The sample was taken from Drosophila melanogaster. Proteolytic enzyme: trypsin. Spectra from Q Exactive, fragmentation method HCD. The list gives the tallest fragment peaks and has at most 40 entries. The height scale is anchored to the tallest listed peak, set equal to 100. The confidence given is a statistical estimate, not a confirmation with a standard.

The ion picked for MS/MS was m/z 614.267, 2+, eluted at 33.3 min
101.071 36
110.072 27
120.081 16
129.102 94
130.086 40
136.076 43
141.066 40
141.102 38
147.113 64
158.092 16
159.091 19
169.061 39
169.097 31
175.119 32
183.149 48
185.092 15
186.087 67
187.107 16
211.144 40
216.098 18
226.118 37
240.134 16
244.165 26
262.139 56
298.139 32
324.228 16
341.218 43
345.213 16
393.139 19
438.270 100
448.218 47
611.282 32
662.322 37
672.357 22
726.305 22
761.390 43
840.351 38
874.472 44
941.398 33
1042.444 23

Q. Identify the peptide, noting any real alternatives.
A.
1. ANTTNDYWDK (99%)

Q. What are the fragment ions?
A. 129.102 y1-H2O; 130.086 y1-NH3; 136.076 Imm-Y; 147.113 y1; 158.092 a2; 159.091 Imm-W; 169.061 b2-NH3; 186.087 b2; 262.139 y2; 393.139 int. NDY; 448.218 y3; 611.282 y4; 726.305 y5; 840.351 y6; 941.398 y7; 1042.444 y8

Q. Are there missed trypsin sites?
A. No site was missed.

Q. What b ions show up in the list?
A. b2.

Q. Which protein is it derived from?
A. SD04973p (anon-WO0118547.91, Q960E4), residues 46 to 55; number of other genes with the same peptide: 1.

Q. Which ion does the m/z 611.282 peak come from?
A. The peak at m/z 611.282 belongs to y4, i.e. the last 4 residues (YWDK), charge 1+.